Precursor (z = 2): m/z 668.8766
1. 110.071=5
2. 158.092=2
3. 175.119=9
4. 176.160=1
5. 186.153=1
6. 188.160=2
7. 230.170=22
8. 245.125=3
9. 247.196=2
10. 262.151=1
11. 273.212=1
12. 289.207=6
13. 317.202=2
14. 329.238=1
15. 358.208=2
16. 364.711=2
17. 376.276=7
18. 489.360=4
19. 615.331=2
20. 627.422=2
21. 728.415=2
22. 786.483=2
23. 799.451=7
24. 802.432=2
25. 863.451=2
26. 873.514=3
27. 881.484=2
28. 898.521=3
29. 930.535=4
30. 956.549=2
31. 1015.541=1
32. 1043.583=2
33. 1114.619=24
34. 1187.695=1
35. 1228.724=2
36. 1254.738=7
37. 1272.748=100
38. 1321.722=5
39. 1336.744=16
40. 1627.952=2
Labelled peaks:
y1+ +R 175.119
y2+ +S 262.151
y7+ 786.483
y8+ +S 873.514
b1+ +(+229.16)-S 317.202
b6+ 863.451
y1-NH3+ 158.092
y2-NH3+ 245.125
y3-NH3+ 358.208
y9-CH4SO+ 956.549
b4-CH4SO+ 615.331
b5-CH4SO+ 728.415
b6-CH4SO+ 799.451
b7-CH4SO+ 898.521
a1+ 289.207
parent+ 1336.744
tag ion 230.170
Putative IDs:
- (+229.16)-SM(+15.99)SQLAVLSR | 90%
Modifications: a TMT 6/10/11-plex tag on the N-terminus and oxidation on M2
Bonds covered: 6 of 9
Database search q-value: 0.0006
Protein: Ubiquitin carboxyl-terminal hydrolase 47 (USP47, Q96K76)
Position in protein: 1221-1230
Observed mass: 1335.739 Da
Residues the ladder does not order: Q4-A6, V7-L8

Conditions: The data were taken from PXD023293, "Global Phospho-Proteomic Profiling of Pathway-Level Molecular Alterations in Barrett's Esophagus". The analysed material came from Homo sapiens. Sample details: material: esophageal biopsy; multiplexed: Barrett's esophagus, paired adjacent normal and non-Barrett's control biopsies. The proteins had been digested by trypsin. Data were collected on Q Exactive HF-X. Charge deconvolution was applied to those fragments whose charge was readable.